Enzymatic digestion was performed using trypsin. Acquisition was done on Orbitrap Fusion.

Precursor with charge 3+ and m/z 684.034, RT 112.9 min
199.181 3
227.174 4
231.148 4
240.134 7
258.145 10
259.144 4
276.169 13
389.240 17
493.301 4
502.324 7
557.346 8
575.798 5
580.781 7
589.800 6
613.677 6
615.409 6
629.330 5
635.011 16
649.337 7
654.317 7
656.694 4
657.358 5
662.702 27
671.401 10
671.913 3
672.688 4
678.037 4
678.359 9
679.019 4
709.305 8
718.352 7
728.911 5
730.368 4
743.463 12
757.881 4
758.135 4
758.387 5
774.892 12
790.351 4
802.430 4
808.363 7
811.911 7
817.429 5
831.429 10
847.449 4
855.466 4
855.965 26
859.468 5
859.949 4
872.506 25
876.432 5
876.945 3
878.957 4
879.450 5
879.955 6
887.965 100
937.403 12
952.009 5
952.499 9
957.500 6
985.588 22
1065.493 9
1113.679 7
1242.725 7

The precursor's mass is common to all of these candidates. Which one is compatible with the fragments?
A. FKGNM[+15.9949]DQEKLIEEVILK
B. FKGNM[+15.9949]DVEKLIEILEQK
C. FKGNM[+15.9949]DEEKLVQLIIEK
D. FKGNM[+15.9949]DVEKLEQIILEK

The answer is FKGNM[+15.9949]DVEKLEQIILEK, option D.

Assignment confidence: 99%
Fragment matches: internal II-CO 199.181, internal II 227.174, y2-H2O 258.145, b2-NH3 259.144, b2 276.169, y3 389.240, y8^2 493.301, y4 502.324, y9^2 557.346, b10-H2O^2 580.781, b10^2 589.800, y5 615.409, y16^3 635.011, b11^2 654.317, precursor-CH4SO^3 662.702, y11^2 671.401, precursor-H2O^3 678.037, precursor-NH3^3 678.359, b6 709.305, b12^2 718.352, y12^2 728.911, y6 743.463, b13^2 774.892, b7-H2O 790.351, y13^2 802.430, b7 808.363, b14^2 831.429, y7-NH3 855.466, y14^2 859.468, y7 872.506, b15-H2O^2 878.957, b15-NH3^2 879.450, b15-NH3^2 isotope 879.955, b15^2 887.965, b8 937.403, y16^2 952.009, b16^2 952.499, y8 985.588, b9 1065.493, y9 1113.679, y10 1242.725